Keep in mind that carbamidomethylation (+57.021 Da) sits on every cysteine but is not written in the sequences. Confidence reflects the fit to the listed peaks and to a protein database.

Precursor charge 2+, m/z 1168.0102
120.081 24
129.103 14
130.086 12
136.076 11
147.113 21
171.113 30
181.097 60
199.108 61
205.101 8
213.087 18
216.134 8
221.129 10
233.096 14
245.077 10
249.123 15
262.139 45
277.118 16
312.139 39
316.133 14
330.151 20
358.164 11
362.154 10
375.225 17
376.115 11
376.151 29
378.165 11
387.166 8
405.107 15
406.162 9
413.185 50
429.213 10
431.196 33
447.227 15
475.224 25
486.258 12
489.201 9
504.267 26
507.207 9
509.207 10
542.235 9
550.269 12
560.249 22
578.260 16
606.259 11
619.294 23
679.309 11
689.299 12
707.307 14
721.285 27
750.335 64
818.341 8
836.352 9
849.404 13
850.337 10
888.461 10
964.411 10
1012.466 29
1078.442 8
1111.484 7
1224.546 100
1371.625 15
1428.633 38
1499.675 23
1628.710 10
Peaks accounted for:
- y1, 147.113
- y2, 262.139
- y3, 375.225
- y4, 504.267
- y5, 619.294
- y6, 750.335
- y7, 849.404
- y8, 1012.466
- y10, 1224.546
- y11, 1371.625
- y12, 1428.633
- y13, 1499.675
- y14, 1628.710
- b2, 199.108
- b3, 330.151
- b4, 431.196
- b5, 578.260
- b6, 707.307
- b7, 836.352
- b9, 964.411
- b10, 1111.484
- y1-H2O, 129.103
- y1-NH3, 130.086
- y4-H2O, 486.258
- b2-H2O, 181.097
- b3-H2O, 312.139
- b4-H2O, 413.185
- b5-H2O, 560.249
- b6-H2O, 689.299
- b7-H2O, 818.341
- a2, 171.113
- a5, 550.269
- a6, 679.309
- internal-TM-CO, 205.101
- internal-PD, 213.087
- internal-TF-CO, 221.129
- internal-TM, 233.096
- internal-DE, 245.077
- internal-TF, 249.123
- internal-FE, 277.118
- internal-DEI, 358.164
- internal-MDE, 376.115
- internal-PDY, 376.151
- internal-TFE, 378.165
- internal-FEE, 406.162
- internal-MDEI, 489.201
- internal-TFEE, 507.207
- internal-MTFE, 509.207
- internal-PDYVM, 606.259
- internal-PDYVMD, 721.285
- imm(F), 120.081
- imm(Y), 136.076
Best match: PTMTFEEAGFPDYVMDEIDK [very strong]
Modified residues: none
Formula: C104H151N21O36S2
Precursor error: -0.6 ppm
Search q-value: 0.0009
Observed mass: 2334.006 Da

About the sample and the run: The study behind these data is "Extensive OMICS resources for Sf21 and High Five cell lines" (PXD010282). The study's record names Spodoptera frugiperda and Trichoplusia ni. Conditions of this sample: strain: Sf21; material: cells; extract: tryptic peptides, high pH reversed-phase prefractionated; method: MaxQuant Andromeda peak list, HCD FTMS. For digestion, trypsin was used. Processing: isotope clusters collapsed and converted to charge 1; other peaks left as measured.